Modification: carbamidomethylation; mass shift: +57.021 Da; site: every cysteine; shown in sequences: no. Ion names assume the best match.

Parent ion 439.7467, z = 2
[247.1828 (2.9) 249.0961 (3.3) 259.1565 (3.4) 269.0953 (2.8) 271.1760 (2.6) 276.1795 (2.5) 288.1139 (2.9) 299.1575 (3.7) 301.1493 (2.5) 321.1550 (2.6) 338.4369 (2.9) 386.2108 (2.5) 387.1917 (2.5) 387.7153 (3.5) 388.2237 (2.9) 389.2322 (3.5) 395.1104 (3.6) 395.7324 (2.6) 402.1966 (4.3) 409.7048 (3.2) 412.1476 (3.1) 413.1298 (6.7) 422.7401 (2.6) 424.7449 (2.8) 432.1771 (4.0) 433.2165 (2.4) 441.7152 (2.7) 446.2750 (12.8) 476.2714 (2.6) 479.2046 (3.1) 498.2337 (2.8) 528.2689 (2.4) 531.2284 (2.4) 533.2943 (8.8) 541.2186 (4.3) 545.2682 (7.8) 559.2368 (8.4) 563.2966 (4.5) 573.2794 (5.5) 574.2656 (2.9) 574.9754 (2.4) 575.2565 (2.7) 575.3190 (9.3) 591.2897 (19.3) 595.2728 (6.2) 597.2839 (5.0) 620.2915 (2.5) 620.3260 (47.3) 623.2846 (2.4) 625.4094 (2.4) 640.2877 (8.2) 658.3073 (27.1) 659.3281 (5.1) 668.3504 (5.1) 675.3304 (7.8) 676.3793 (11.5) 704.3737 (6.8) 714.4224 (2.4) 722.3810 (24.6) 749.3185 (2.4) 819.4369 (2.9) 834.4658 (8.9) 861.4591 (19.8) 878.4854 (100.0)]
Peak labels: y2-NH3 at 271.18, a2 at 276.18, b3 at 433.22, y4 at 446.28, a5 at 563.30, b5-H2O at 573.28, b5-NH3 at 574.27, y5 at 575.32, b5 at 591.29, a6 at 676.38, b6 at 704.37, y6 at 722.38, precursor at 878.49
Potential peptides:
1) RFEGTLR	confident
PTMs: none
Monoisotopic mass: 877.4770 Da
Matched intensity: 42%
Backbone bonds with an ion: 5 of 6
From protein: Molybdopterin molybdenumtransferase (moeA, Q57CZ6)
Organism: Brucella abortus
Precursor neutral mass: 877.479 Da
Residues the ladder does not order: G4-T5

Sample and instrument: The sample derives from Brucella abortus. Proteins were proteolysed with trypsin. Data acquired on timsTOF Pro.